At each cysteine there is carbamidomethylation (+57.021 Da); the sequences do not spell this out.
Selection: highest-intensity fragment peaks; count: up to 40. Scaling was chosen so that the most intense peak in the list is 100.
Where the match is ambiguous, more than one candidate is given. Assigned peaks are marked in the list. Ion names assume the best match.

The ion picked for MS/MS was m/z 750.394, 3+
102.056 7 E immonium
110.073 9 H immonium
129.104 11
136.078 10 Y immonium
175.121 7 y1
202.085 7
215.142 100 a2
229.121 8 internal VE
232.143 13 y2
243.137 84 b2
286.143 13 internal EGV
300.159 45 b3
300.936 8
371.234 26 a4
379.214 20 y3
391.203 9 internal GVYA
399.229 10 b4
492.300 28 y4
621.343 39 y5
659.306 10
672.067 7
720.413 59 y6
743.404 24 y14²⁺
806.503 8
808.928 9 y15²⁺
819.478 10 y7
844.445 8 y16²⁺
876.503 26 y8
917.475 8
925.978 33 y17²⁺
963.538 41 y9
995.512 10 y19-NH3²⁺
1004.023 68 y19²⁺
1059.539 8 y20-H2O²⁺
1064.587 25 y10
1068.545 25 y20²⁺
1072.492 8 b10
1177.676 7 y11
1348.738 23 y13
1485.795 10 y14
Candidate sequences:
#1 IEGVYAMHGNLTSGVVELFGR 99%
Elemental formula: C100H157N27O30S | Matched intensity: 93% | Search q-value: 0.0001 | Protein match: Asp23/Gls24 family envelope stress response protein (RAK27_06650, A0AAW9K7S1) | Residues: 37-57 | Residues whose order the peaks leave open: G9-N10

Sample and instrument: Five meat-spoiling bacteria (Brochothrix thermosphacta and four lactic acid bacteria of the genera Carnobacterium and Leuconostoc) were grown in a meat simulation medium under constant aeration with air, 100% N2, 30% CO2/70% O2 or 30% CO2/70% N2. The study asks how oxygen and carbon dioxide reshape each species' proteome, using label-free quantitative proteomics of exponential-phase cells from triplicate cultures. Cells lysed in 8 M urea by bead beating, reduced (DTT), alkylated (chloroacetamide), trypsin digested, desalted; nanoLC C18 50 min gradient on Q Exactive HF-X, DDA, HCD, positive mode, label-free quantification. The sample: material: bacterial cells; medium: meat simulation medium; time: exponential growth phase. The proteins underwent trypsin digestion. Tandem mass spectra were obtained on Q Exactive HF-X by means of HCD fragmentation.